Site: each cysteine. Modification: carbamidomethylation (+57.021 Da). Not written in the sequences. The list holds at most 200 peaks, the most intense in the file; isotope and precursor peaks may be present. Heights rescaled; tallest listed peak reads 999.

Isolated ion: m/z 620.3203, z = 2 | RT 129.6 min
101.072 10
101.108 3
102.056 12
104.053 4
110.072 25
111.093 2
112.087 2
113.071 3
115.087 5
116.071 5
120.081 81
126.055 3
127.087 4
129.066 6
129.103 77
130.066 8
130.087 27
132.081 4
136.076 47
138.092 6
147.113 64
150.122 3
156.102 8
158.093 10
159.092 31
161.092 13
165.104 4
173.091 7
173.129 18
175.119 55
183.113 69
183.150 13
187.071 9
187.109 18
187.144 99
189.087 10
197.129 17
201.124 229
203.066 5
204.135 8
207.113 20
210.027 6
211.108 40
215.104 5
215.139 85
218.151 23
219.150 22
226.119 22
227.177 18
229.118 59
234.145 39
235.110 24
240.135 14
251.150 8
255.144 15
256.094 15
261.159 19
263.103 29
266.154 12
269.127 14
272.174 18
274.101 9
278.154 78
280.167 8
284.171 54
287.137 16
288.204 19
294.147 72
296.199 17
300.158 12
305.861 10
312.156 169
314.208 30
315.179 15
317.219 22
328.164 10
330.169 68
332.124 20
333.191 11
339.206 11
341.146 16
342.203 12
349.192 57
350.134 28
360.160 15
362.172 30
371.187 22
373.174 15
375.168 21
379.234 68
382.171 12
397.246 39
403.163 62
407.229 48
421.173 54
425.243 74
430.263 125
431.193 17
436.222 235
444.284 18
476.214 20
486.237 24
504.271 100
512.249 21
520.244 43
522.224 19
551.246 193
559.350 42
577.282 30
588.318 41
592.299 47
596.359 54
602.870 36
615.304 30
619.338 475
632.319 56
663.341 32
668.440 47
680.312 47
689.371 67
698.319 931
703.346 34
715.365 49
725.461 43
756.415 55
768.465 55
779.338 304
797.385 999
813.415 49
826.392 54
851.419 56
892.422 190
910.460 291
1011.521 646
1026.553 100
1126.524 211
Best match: EVTLVFDSAMK, probability 0.99
Modified residues: none | Molecular formula: C55H90N12O18S | Calculated mass: 1238.6217 Da | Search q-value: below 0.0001 | Neutral mass: 1238.626 Da | Residues the ladder does not order: E1-V2
Annotated peaks: [(797.385, "y7+"), (698.319, "y6+"), (1011.521, "y9+"), (910.460, "y8+"), (436.222, "y4+"), (201.124, "a2+"), (551.246, "y5+"), (312.156, "b3-H2O+"), (187.144, "internal TL-CO"), (215.139, "internal TL"), (120.081, "Imm-F"), (278.154, "y2+"), (129.103, "y1-H2O+"), (425.243, "b4-H2O+"), (330.169, "b3+"), (147.113, "y1+"), (229.118, "b2+"), (349.192, "y3+"), (421.173, "internal FDSA"), (680.312, "y6-H2O+"), (211.108, "b2-H2O+"), (314.208, "internal VTL"), (362.172, "internal VFD"), (263.103, "internal FD"), (350.134, "internal FDS"), (130.087, "y1-NH3+"), (235.110, "internal FD-CO"), (332.124, "internal FDS-H2O"), (197.129, "internal TL-H2O"), (296.199, "internal VTL-H2O"), (341.146, "y6-NH3++"), (102.056, "a1+"), (203.066, "internal DS"), (104.053, "Imm-M"), (101.108, "Imm-K")]

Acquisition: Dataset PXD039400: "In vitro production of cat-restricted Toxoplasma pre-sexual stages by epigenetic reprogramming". Species listed for the study: Homo sapiens and Toxoplasma gondii RH. Conditions of this sample: strain: RH AP2XII-1 mAID / AP2XI-2 mAID; material: infected human foreskin fibroblast cells; genotype: AP2XII-1 and AP2XI-2 conditional double knockdown (auxin-inducible degron); treatment: indole-3-acetic acid (AP2 depletion); time: 48 h; medium: DMEM with 10% fetal bovine serum. Cleaved with trypsin. Mass spectrometer used: Q Exactive HF.